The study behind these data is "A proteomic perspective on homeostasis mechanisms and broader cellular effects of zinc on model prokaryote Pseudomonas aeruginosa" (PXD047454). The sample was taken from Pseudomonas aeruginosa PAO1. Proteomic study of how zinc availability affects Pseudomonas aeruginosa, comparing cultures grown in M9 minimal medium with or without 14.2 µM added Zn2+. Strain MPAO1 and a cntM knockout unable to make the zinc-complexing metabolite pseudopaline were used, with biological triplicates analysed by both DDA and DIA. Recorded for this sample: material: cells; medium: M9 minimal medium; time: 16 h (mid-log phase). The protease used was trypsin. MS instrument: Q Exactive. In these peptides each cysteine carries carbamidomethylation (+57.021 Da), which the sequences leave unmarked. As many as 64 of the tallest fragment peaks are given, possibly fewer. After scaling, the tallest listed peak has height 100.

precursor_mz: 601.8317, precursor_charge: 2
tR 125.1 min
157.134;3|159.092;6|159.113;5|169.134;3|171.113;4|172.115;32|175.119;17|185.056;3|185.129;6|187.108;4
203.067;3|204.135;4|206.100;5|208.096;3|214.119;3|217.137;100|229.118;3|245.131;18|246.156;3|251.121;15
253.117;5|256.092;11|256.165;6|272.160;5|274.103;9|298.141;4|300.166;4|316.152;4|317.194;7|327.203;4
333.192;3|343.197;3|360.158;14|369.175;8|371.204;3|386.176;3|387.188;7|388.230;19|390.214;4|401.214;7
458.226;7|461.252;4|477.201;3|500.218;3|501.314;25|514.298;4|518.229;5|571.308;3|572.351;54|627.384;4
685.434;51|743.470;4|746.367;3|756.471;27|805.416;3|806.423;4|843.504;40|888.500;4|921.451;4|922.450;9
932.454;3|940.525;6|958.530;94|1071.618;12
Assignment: MLDSALALAAAR [very high]
PTMs: none
Elemental formula: C51H91N15O16S
Monoisotopic mass: 1201.6489 Da
Explained intensity: 77%
Bond coverage: 11 of 11
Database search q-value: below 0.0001
Observed mass: 1201.649 Da
Residues whose order the peaks leave open: none
Labelled peaks:
157.134;3 (int. AL-CO)|159.092;6 (n/a)|159.113;5 (n/a)|169.134;3 (n/a)|171.113;4 (n/a)|172.115;32 (n/a)|175.119;17 (y1)|185.056;3 (int. DS-H2O)|185.129;6 (int. AL)|187.108;4 (n/a)
203.067;3 (int. DS)|204.135;4 (n/a)|206.100;5 (n/a)|208.096;3 (n/a)|214.119;3 (int. AAA)|217.137;100 (a2)|229.118;3 (int. LD)|245.131;18 (b2)|246.156;3 (y2)|251.121;15 (n/a)
253.117;5 (n/a)|256.092;11 (int. DSA-H2O)|256.165;6 (int. ALA)|272.160;5 (int. SAL)|274.103;9 (int. DSA)|298.141;4 (int. LDS-H2O)|300.166;4 (y3-NH3)|316.152;4 (int. LDS)|317.194;7 (y3)|327.203;4 (int. ALAA)
333.192;3 (n/a)|343.197;3 (int. SALA)|360.158;14 (b3)|369.175;8 (n/a)|371.204;3 (y4-NH3)|386.176;3 (n/a)|387.188;7 (int. LDSA)|388.230;19 (y4)|390.214;4 (n/a)|401.214;7 (n/a)
458.226;7 (n/a)|461.252;4 (n/a)|477.201;3 (n/a)|500.218;3 (b5-H2O)|501.314;25 (y5)|514.298;4 (n/a)|518.229;5 (b5)|571.308;3 (n/a)|572.351;54 (y6)|627.384;4 (n/a)
685.434;51 (y7)|743.470;4 (n/a)|746.367;3 (n/a)|756.471;27 (y8)|805.416;3 (n/a)|806.423;4 (n/a)|843.504;40 (y9)|888.500;4 (n/a)|921.451;4 (n/a)|922.450;9 (n/a)
932.454;3 (n/a)|940.525;6 (y10-H2O)|958.530;94 (y10)|1071.618;12 (y11)